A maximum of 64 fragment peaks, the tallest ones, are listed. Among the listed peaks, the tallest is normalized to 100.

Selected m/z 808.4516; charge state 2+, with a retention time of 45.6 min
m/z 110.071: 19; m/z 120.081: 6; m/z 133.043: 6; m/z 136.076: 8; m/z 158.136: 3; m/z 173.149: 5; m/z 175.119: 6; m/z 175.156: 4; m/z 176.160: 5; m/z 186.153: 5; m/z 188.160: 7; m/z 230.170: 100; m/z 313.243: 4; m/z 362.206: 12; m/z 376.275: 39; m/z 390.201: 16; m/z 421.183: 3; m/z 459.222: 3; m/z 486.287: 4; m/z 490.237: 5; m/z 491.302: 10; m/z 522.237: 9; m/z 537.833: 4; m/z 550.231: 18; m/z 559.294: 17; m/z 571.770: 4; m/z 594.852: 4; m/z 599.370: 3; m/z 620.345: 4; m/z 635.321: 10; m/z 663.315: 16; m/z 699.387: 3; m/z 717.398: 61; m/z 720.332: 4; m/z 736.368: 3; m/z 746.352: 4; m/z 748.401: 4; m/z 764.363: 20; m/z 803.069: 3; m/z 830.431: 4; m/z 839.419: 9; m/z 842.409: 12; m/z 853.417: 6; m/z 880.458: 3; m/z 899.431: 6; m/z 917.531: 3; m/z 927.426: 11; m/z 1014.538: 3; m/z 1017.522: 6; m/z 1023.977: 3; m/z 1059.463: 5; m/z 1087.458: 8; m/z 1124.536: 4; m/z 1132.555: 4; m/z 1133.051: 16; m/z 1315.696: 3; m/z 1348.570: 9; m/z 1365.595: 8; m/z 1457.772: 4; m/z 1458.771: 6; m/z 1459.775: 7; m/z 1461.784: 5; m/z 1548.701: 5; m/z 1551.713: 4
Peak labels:
175.119,y1+
230.170,tag ion
486.287,b3+
599.370,b4+
1014.538,b8+
1017.522,y9+
1315.696,y12+
First choice: [+229.1629]-AGQITNEALSNIR (fairly high)
Error: -0.4 ppm
Intensity explained: 20%
Bond coverage: 5 of 12
Neutral mass: 1614.889 Da
Residues the ladder does not order: G2-Q3, T5-A8, L9-I12

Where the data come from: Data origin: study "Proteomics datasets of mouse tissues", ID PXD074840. The sample derives from Mus musculus. Experimental condition: strain: C57BL/6N; sex: male and female mixed in TMT set. Digestion enzyme: trypsin. Fragmentation by HCD; spectra measured on Orbitrap Exploris 240.